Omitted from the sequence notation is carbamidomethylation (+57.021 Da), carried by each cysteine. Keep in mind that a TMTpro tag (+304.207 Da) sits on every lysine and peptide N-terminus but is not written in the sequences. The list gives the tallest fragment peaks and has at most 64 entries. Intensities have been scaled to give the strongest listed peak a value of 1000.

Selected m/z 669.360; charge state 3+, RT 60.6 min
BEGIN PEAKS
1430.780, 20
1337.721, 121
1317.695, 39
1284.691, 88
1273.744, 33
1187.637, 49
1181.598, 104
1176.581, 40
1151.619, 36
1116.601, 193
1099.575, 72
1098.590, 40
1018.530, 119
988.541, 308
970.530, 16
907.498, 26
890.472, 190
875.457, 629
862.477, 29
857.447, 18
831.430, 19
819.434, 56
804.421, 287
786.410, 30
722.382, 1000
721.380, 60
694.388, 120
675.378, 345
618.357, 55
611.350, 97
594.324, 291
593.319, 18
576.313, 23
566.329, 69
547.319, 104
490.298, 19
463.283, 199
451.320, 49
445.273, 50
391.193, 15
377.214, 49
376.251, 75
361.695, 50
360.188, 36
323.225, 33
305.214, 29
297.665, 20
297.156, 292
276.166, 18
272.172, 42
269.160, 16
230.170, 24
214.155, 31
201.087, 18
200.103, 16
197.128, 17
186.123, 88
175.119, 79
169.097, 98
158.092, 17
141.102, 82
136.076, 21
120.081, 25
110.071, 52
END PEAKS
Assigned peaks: 175.119 is y1, 276.166 is y2, 377.214 is y3, 490.298 is y4, 547.319 is y5, 618.357 is y6, 675.378 is y7, 804.421 is y8, 875.457 is y9, 988.541 is y10, 1116.601 is y11, 1187.637 is y12, 1284.691 is y13, 376.251 is b1, 463.283 is b2, 594.324 is b3, 722.382 is b4, 819.434 is b5, 890.472 is b6, 1018.530 is b7, 158.092 is y1-NH3, 360.188 is y3-NH3, 786.410 is y8-H2O, 857.447 is y9-H2O, 970.530 is y10-H2O, 1098.590 is y11-H2O, 1099.575 is y11-NH3, 445.273 is b2-H2O, 576.313 is b3-H2O, 566.329 is a3, 694.388 is a4, 862.477 is a6, 141.102 is internal PA-CO, 169.097 is internal PA, 200.103 is internal AQ, 201.087 is internal AE, 297.156 is internal QPA, 305.214 is intact tag
Possible sequences: {"ASMQPAQIAEGAGITTR": "99%"}
Theoretical neutral mass: 2005.0587 Da; Cleavages seen: 16 of 16; From protein: Nuclear mitotic apparatus protein 1 (Numa1, F1LW91); Residues whose order the peaks leave open: none

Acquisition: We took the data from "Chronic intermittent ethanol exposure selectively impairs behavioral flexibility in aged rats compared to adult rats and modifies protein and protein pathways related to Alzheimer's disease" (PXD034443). The sample was taken from Rattus norvegicus. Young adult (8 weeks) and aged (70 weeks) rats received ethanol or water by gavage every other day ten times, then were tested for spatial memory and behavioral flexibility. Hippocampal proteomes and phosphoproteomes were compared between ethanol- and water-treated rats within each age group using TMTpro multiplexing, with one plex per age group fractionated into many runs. Conditions of this sample: material: hippocampus; time: young adult (8 weeks old at start); tmt mix: ethanol gavage and water gavage rats; fraction: 24. Digestion was done with trypsin. Instrument for these spectra: Q Exactive HF.